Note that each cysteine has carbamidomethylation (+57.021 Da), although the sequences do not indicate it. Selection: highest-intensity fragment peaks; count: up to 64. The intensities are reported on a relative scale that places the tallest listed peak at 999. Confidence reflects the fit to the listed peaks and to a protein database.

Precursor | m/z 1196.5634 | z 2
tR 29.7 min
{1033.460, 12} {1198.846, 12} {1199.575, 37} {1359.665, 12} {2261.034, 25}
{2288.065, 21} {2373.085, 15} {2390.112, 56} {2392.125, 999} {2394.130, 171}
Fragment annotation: 1359.665 -> y(12), 1033.460 -> b(9), 2261.034 -> b(20), 2392.125 -> precursor
Top hit: TPCTVSCNIPVVSGKECEEII (60%)

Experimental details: The sample comes from Homo sapiens. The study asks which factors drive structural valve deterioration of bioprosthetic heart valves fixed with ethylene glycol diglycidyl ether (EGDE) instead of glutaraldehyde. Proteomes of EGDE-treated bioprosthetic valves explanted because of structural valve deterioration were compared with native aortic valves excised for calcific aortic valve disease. The protease here was trypsin. Spectra from maXis.